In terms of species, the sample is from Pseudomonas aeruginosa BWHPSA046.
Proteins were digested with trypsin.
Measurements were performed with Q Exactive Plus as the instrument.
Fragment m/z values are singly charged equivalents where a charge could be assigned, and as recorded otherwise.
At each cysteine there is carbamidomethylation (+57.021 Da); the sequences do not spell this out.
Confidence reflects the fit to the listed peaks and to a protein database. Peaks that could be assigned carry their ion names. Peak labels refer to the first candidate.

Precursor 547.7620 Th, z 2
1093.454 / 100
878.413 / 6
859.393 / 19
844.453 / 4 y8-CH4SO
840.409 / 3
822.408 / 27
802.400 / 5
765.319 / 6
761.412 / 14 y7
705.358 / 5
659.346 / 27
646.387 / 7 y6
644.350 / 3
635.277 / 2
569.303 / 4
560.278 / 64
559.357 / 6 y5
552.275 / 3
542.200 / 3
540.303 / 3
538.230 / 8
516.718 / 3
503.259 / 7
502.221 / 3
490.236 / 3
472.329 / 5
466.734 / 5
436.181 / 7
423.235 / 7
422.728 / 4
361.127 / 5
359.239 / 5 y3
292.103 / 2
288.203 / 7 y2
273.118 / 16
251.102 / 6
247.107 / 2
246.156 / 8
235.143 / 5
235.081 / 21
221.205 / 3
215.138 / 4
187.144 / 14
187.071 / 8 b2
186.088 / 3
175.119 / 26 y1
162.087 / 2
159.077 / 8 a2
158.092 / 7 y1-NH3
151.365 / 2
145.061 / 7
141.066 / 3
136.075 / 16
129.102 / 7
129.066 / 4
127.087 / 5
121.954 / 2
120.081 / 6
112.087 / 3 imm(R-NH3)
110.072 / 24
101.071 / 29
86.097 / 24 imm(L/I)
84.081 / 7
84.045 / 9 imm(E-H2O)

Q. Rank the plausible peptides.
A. {"GEM[Oxidation]DSSIAIR": "99%"}

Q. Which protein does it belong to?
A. aminodeoxychorismate synthase (pabB, A0A643J2M2), residues 393 to 402 (not unique: other genes encoding it, 1).